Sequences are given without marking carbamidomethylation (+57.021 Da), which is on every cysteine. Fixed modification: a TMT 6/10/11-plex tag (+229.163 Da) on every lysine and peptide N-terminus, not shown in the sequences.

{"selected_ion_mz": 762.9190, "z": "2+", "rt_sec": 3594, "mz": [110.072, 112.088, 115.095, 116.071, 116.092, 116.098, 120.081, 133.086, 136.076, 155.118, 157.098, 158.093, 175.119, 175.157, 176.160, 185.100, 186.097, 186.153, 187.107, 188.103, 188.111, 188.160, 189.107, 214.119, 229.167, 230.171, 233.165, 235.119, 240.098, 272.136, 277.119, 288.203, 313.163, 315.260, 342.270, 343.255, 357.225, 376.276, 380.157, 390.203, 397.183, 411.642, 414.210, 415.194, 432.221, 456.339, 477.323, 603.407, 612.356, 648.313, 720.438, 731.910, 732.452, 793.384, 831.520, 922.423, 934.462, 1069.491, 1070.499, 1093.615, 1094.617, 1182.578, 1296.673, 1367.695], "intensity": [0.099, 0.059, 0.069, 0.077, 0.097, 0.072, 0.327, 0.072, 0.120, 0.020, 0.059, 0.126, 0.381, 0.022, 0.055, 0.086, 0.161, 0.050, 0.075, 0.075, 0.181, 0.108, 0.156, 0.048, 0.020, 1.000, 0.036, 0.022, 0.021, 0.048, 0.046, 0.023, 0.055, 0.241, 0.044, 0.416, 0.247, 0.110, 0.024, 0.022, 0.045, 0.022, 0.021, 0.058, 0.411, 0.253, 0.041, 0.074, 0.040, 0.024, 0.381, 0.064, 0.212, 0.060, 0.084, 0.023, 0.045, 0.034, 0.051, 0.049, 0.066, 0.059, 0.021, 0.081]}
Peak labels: imm. R-NH3 (112.088), imm. F (120.081), y1-NH3+ (158.093), y1+ (175.119), cleaved tag (230.171), y2-NH3+ (272.136), internal FE (277.119), a1+ (315.260), b1+ (343.255), internal LFE (390.203), y3-H2O+ (414.210), y3-NH3+ (415.194), y3+ (432.221), b2+ (456.339), b3+ (603.407), b4+ (732.452), y6+ (793.384), b5+ (831.520), y7+ (922.423), y8+ (1069.491), b7+ (1093.615), b7+ iso1 (1094.617), y9+ (1182.578)
Candidate sequences:
1) ILFEVFDE(+14.02)NR - highly likely, 85%
Modified residues: methylation on E8
Molecular formula: C68[13C]4H110N15[15N]O20
Monoisotopic mass: 1523.8187 Da
Matched intensity: 57%
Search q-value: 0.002
Order not shown by the fragments: F6-D7, E8-N9

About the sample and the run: The sample originates from Mus musculus. Experimental condition: strain: C57BL/6 background; material: tibialis anterior muscle; health: mixed: healthy and Duchenne muscular dystrophy models; time: 16 weeks of age; multiplexed genotypes: wild type, mdx, mdx52 (3 mice each); fraction: IEF fraction 39. The protein sample was treated with trypsin for digestion. Peptides were fragmented with HCD and the spectra were recorded on Q Exactive.